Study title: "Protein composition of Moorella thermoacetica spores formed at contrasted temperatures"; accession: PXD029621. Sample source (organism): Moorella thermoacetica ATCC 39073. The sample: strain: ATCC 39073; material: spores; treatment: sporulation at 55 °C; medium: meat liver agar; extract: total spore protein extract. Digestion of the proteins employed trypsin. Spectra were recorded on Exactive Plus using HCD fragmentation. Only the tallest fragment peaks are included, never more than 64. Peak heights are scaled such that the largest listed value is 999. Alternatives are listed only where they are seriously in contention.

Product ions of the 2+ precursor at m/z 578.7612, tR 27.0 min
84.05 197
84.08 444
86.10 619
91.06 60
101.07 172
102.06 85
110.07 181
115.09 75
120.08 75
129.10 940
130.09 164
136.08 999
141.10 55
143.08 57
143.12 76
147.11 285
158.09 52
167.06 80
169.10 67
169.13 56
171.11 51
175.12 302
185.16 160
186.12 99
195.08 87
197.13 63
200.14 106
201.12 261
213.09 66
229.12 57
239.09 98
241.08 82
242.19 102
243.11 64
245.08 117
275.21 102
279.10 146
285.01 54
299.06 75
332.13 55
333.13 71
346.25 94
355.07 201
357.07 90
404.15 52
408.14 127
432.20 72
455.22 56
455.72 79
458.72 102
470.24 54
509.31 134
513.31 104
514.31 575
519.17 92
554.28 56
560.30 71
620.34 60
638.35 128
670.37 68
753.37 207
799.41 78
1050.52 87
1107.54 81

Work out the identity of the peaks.
147.11: y1
275.21: y2
346.25: y3
509.31: y4
638.35: y5
753.37: y6
458.72: y7++
241.08: b2
404.15: b3
519.17: b4
129.10: y1-H2O
130.09: y1-NH3
620.34: y5-H2O
84.05: a1
213.09: a2
408.14: internal EYD
84.08: immonium K-NH3
101.07: immonium Q
102.06: immonium E
136.08: immonium Y

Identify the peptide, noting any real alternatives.
(pyro)-QEYDEYAKK (99%)

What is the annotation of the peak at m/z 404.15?
The ion b3 accounts for m/z 404.15: the first 3 residues (QEY), charge 1+.

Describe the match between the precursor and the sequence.
By calculation the m/z is 578.7615, which means an error of -0.5 ppm.